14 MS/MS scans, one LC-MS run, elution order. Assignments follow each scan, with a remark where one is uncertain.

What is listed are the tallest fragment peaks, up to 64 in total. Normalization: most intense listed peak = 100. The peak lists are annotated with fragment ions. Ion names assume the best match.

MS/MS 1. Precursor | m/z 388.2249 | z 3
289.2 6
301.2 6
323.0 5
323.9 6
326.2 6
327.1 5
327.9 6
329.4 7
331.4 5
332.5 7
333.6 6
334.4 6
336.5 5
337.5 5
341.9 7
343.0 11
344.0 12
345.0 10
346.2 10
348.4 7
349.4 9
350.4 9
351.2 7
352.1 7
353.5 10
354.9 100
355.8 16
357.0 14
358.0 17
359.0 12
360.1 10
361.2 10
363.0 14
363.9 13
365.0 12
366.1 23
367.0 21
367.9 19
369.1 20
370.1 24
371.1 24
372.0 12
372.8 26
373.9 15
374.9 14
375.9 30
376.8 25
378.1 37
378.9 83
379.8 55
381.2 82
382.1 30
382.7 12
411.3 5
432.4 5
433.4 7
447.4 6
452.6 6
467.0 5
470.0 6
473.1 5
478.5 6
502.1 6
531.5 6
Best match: no reliable match
Precursor neutral mass: 1161.653 Da

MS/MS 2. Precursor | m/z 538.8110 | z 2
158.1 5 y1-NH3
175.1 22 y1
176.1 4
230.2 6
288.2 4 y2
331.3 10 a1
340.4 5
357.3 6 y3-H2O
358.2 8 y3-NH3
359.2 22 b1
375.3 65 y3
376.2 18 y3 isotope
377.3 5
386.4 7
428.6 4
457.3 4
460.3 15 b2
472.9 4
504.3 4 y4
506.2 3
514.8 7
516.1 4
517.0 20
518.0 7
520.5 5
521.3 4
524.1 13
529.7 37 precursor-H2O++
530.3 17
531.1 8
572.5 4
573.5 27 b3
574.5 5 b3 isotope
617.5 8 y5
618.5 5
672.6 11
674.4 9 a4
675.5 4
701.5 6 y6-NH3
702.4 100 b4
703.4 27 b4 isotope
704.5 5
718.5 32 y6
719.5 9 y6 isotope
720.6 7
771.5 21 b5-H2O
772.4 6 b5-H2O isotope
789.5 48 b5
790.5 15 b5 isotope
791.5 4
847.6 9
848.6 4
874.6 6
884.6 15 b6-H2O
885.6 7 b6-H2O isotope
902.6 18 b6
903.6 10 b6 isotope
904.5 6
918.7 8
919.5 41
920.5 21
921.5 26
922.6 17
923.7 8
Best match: [+229.1629]-ETIESIR
P(correct): 99%
Theoretical neutral mass: 1075.6076 Da
Precursor error: -0.2 ppm
Intensity explained: 65%
Bonds covered: 6 of 6
Precursor neutral mass: 1075.607 Da

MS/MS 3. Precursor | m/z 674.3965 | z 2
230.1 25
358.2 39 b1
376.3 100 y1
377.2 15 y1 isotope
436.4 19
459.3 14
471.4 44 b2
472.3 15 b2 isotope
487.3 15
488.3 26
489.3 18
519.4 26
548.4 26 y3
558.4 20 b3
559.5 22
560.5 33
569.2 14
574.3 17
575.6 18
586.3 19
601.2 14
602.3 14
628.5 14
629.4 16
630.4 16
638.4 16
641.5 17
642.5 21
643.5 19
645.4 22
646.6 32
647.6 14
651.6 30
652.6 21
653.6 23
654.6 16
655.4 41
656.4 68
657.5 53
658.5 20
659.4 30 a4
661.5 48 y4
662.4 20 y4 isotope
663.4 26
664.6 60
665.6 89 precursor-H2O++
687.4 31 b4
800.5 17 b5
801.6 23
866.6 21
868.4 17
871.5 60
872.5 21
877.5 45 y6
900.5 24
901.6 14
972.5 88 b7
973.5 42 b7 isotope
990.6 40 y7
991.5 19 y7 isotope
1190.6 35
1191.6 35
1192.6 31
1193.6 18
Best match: [+229.1629]-QLSELGDK[+229.1629]
P(correct): 99%
Theoretical neutral mass: 1346.7811 Da
Precursor error: -2.0 ppm
Intensity explained: 39%
Bonds covered: 6 of 7
Precursor neutral mass: 1346.778 Da

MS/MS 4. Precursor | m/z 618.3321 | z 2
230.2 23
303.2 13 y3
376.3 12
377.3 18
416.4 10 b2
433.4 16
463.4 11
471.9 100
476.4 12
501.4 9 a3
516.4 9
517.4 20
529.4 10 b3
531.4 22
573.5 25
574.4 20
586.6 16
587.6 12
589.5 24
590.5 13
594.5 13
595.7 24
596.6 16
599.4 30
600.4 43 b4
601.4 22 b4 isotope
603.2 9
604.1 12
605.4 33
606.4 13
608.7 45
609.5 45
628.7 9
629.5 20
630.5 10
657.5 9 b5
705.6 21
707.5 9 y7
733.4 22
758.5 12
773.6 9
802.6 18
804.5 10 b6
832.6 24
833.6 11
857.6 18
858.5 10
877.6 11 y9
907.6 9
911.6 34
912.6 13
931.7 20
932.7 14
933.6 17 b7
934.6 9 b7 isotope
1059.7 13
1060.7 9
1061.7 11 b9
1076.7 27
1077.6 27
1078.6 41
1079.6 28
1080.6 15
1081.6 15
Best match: [+229.1629]-EGLAGFEGAR
P(correct): 90%
Theoretical neutral mass: 1234.6509 Da
Precursor error: -1.0 ppm
Intensity explained: 15%
Bonds covered: 8 of 9
Protein match: UDP-N-acetylmuramate--L-alanine ligase (murC, P95836)
Species: Synechococcus elongatus
Precursor neutral mass: 1234.650 Da

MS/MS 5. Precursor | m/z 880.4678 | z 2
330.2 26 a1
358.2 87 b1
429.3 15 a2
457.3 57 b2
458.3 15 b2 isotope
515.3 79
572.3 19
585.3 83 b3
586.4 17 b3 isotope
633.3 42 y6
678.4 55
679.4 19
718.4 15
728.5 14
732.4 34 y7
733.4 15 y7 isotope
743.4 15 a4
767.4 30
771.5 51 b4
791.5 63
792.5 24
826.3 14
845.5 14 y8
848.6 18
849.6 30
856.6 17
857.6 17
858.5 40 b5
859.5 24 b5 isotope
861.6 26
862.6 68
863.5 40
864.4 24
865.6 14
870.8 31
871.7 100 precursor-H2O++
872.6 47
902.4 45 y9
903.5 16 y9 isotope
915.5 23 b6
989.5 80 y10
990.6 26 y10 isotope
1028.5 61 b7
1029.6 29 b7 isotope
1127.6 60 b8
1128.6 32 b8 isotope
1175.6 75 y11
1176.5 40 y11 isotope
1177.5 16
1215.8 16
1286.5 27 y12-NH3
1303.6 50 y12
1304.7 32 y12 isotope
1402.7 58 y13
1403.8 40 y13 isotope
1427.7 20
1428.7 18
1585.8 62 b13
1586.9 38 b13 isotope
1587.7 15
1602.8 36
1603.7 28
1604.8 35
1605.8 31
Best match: [+229.1629]-QVQWSGIVSQAGDR
P(correct): 99%
Theoretical neutral mass: 1758.9216 Da
Precursor error: -0.3 ppm
Intensity explained: 62%
Bonds covered: 9 of 13
Protein match: Purine nucleoside phosphorylase (Synpcc7942_0346, Q31RE1)
Species: Synechococcus elongatus
Precursor neutral mass: 1758.921 Da

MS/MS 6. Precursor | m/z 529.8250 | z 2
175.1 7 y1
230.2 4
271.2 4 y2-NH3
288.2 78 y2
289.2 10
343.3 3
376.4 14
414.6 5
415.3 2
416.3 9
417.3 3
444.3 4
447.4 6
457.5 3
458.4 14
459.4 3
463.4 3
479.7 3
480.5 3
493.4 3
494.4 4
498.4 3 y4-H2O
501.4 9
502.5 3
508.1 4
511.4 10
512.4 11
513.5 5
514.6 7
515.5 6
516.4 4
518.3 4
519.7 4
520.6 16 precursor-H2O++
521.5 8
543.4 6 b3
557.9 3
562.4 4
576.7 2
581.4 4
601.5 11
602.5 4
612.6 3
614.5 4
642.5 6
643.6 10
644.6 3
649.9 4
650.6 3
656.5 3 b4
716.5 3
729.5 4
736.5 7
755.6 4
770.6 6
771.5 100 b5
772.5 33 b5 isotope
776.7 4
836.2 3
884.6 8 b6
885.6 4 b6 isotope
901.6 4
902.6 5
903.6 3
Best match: [+229.1629]-ALELDLR
P(correct): 50%
Precursor neutral mass: 1057.635 Da

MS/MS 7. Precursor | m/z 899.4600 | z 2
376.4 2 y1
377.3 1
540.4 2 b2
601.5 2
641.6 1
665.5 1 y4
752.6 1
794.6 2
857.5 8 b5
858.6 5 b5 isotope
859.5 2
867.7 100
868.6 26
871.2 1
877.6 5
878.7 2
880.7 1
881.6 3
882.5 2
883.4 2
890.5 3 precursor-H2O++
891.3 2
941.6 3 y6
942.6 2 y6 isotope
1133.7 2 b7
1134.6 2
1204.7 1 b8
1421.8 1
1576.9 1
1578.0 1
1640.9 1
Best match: [+229.1629]-FYTTDFEAM[+15.9949]AK[+229.1629]
P(correct): 90%
Theoretical neutral mass: 1796.9061 Da
Precursor error: -0.3 ppm
Intensity explained: 16%
Bonds covered: 5 of 10
Protein match: Magnesium-protoporphyrin IX monomethyl ester [oxidative] cyclase (acsF, Q31LY2)
Species: Synechococcus elongatus
Precursor neutral mass: 1796.905 Da

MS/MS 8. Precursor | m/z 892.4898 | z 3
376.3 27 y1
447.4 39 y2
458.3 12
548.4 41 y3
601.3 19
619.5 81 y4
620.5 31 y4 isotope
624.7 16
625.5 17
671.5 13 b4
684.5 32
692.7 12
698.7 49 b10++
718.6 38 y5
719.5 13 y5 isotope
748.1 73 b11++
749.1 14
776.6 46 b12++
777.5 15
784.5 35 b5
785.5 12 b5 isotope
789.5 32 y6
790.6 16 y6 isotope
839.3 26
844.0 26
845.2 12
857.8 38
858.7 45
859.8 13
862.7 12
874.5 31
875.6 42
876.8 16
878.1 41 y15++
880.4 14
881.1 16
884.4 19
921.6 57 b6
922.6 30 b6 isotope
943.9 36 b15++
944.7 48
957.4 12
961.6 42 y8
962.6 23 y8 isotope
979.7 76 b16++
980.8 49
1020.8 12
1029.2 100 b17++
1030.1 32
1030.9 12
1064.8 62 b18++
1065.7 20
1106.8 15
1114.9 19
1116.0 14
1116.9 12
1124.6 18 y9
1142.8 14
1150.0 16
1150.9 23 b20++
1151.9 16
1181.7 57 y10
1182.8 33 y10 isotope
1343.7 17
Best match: [+229.1629]-LAEQIHPTEFVGYGDAVATAK[+229.1629]
P(correct): 99%
Theoretical neutral mass: 2674.4372 Da
Precursor error: +3.9 ppm
Intensity explained: 60%
Bonds covered: 13 of 20
Protein match: Alanine--tRNA ligase (alaS, Q31PW3)
Species: Synechococcus elongatus
Precursor neutral mass: 2674.448 Da

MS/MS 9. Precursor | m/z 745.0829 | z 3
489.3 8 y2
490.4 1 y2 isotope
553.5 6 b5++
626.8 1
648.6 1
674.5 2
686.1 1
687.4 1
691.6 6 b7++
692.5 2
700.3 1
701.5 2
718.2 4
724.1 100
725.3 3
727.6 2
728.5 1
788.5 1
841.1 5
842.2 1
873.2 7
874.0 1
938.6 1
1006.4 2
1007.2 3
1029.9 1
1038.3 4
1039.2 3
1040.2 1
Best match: [+229.1629]-EIK[+229.1629]FEFETM[+15.9949]DK[+229.1629]L
P(correct): 90%
Theoretical neutral mass: 2232.2320 Da
Precursor error: -2.3 ppm
Intensity explained: 12%
Bonds covered: 3 of 11
Protein match: Ribulose bisphosphate carboxylase large chain (cbbL, Q31NB3)
Species: Synechococcus elongatus
Precursor neutral mass: 2232.227 Da

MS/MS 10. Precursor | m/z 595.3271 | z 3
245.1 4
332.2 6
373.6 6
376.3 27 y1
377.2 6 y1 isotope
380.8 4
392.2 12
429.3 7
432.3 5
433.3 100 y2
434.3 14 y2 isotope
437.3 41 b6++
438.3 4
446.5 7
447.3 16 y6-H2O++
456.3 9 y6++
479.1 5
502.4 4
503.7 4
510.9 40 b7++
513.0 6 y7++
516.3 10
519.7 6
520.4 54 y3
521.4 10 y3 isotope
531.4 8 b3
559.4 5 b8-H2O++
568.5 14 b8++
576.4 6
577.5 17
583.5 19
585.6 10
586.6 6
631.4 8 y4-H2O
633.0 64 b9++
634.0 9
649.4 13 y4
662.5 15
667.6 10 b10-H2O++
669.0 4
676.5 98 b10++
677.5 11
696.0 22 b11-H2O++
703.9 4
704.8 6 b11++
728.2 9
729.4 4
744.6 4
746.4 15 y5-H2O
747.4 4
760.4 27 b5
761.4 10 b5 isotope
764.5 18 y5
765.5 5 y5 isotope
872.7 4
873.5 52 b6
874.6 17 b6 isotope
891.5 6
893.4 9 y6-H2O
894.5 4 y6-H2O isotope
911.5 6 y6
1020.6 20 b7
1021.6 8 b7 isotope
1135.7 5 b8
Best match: [+229.1629]-LGMTQIFDESGK[+229.1629]
P(correct): 99%
Theoretical neutral mass: 1782.9592 Da
Precursor error: +0.2 ppm
Intensity explained: 78%
Bonds covered: 8 of 11
Protein match: Large ribosomal subunit protein uL3 (rplC, Q31L07)
Species: Synechococcus elongatus
Precursor neutral mass: 1782.959 Da

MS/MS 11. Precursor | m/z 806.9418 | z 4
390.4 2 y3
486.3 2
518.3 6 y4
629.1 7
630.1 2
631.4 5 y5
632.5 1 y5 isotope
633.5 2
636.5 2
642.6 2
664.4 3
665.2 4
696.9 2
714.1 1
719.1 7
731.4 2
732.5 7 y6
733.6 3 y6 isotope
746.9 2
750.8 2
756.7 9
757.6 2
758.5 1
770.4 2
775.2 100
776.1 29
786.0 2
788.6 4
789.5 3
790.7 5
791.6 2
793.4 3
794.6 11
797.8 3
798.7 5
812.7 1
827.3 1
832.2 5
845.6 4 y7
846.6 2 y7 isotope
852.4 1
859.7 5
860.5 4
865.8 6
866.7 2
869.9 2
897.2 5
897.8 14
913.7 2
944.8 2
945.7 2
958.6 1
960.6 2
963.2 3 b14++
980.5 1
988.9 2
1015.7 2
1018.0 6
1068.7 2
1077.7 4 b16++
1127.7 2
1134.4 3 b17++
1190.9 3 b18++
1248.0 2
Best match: [+229.1629]-K[+229.1629]VTLQGSSSNYDSVNDLLLTLQQSR
P(correct): 99%
Theoretical neutral mass: 3223.7454 Da
Precursor error: -2.3 ppm
Intensity explained: 13%
Bonds covered: 8 of 24
Precursor neutral mass: 3223.738 Da

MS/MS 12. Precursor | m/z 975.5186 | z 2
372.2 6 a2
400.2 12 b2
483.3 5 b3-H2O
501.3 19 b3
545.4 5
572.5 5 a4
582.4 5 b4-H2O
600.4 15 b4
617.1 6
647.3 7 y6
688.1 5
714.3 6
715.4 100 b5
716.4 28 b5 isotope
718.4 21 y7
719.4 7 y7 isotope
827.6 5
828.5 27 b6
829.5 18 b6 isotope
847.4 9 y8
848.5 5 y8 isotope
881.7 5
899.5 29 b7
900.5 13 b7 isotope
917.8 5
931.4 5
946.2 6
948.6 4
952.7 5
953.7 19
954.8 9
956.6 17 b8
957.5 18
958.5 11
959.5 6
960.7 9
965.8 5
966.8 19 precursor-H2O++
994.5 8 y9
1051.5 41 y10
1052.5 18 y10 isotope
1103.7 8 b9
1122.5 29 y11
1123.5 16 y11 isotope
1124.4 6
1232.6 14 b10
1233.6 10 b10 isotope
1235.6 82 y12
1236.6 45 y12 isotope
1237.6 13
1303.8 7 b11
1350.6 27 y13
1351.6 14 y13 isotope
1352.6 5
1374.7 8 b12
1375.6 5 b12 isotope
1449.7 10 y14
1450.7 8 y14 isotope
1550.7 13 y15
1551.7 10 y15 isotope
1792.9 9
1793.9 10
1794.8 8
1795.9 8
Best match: [+229.1629]-GLTVDLAGFEAAMAAQR
P(correct): 99%
Theoretical neutral mass: 1949.0243 Da
Precursor error: -0.9 ppm
Intensity explained: 79%
Bonds covered: 11 of 16
Precursor neutral mass: 1949.023 Da

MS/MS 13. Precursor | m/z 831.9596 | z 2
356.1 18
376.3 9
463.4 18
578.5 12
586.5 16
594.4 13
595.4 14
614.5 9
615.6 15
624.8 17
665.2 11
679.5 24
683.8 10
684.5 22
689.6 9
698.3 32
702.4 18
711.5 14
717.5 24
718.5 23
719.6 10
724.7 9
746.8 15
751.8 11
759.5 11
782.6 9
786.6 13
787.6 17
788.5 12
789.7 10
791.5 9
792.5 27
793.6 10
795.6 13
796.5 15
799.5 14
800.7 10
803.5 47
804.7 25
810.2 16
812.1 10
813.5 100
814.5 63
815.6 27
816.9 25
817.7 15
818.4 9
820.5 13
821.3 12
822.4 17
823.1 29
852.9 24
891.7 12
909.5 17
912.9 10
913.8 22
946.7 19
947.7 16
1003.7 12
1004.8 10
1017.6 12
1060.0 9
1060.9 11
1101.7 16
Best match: unknown
Precursor neutral mass: 1661.905 Da

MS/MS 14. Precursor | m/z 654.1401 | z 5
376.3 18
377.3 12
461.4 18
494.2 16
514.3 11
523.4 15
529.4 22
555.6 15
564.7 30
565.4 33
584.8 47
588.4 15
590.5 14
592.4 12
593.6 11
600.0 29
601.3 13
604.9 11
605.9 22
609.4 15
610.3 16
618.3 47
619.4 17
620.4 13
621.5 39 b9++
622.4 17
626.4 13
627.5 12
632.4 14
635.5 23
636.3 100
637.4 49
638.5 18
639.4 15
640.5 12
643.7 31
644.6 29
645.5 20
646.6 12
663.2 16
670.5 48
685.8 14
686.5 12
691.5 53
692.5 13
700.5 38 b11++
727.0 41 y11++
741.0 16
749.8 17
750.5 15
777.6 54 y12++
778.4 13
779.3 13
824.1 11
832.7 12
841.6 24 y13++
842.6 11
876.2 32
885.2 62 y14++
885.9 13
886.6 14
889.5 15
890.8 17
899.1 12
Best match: [+229.1629]-DRGELEQALASVSQTITQLEQHQHYR
P(correct): 90%
Theoretical neutral mass: 3265.6643 Da
Precursor error: -0.0 ppm
Intensity explained: 18%
Bonds covered: 6 of 25
Protein match: Nuclease SbcCD subunit C (Synpcc7942_2563, Q54762)
Species: Synechococcus elongatus
Precursor neutral mass: 3265.664 Da

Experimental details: The sample analysed here came from Synechococcus elongatus PCC 7942 = FACHB-805. The study asks how the circadian clock controls glycogen metabolism in the cyanobacterium Synechococcus elongatus PCC 7942, focusing on rhythmic condensation of glycogen synthase GlgA. Cells collected at dawn and dusk were separated into insoluble pellet and soluble supernatant fractions, and their proteomes were compared by TMT-labelled quantitative proteomics. The sample: strain: PCC 7942; time: dawn; extract: soluble supernatant fraction. The sample was digested using trypsin. The instrument was Orbitrap Fusion Lumos, and the fragmentation method was CID. Low-resolution MS/MS; allow 0.5 m/z on fragment masses.